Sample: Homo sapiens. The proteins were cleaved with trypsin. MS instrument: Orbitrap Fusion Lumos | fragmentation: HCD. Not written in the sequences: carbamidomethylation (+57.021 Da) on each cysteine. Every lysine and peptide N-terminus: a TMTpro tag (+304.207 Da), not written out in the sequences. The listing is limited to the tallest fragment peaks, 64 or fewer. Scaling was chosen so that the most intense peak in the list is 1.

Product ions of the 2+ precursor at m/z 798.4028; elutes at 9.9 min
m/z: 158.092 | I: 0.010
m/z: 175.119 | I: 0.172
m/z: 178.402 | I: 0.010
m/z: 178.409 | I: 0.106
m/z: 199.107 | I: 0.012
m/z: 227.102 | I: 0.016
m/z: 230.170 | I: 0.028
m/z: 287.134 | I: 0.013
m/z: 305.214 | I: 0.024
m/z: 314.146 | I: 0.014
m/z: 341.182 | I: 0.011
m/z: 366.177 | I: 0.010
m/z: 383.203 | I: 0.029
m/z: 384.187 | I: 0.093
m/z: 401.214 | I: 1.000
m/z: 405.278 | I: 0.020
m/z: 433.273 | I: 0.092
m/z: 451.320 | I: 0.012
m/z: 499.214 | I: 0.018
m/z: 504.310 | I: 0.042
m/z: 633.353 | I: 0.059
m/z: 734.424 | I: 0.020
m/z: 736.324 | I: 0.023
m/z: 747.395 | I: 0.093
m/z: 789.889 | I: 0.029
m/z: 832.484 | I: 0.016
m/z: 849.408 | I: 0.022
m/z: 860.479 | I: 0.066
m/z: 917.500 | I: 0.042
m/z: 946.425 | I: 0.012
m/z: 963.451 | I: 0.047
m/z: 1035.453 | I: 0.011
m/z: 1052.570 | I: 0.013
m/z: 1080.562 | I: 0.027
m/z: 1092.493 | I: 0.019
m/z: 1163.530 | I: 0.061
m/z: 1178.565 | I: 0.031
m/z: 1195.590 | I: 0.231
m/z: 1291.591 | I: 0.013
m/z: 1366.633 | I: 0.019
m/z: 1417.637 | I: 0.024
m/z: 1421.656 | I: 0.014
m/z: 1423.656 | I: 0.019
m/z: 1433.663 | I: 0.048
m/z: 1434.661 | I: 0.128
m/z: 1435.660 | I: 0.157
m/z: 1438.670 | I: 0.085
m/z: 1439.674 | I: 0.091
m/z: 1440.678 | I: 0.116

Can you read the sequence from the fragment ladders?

The 2+ precursor ion, m/z 798.4028, has neutral mass 1594.791 Da.

y series (read from the C-terminus; start 19.018, water plus a proton):
y1 175.119: +156.101 = R
y3 401.214: +226.095 = a gap that fits E + P (order open)
y ion 736.324: +335.110 = a gap that this step does not resolve
y ion 849.408: +113.084 = L/I
y ion 963.451: +114.043 = N
y ion 1092.493: +129.042 = E
y ion 1163.530: +71.037 = A
Final y -> MH+: 432.27 = Q with the terminal +304.21

The b ions, taken from the N-terminus, build up from a proton (1.007):
b1 433.273: +432.266 = Q with the terminal +304.21
b2 504.310: +71.037 = A
b3 633.353: +129.043 = E
b4 747.395: +114.042 = N
b5 860.479: +113.084 = L/I
b6 917.500: +57.021 = G
b7 1080.562: +163.062 = Y
b8 1195.590: +115.028 = D
Whole peptide (MH+, less water) minus the last b ion: 382.20 = a gap that this step does not resolve

Together the steps give QAENLGYD<226.095>R, with each open stretch written as its mass. Leu and Ile weigh the same, so both are written L.

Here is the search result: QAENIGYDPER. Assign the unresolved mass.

226.095: PE, 226.095 by calculation
The whole peptide comes to 1594.791 Da, against 1594.791 measured.

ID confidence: 99%
Identified fragments: y1 (175.119) | y3 (401.214) | y6 (736.324) | y7 (849.408) | y8 (963.451) | y9 (1092.493) | y10 (1163.530) | b1 (433.273) | b2 (504.310) | b3 (633.353) | b4 (747.395) | b5 (860.479) | b6 (917.500) | b7 (1080.562) | b8 (1195.590) | y1-NH3 (158.092) | y2-NH3 (287.134) | y3-H2O (383.203) | y3-NH3 (384.187) | y4-NH3 (499.214) | y8-NH3 (946.425) | b8-NH3 (1178.565) | a1 (405.278) | a5 (832.484) | a7 (1052.570) | parent-NH3²⁺ (789.889) | int. PE-CO (199.107) | int. PE (227.102) | tag ion (305.214)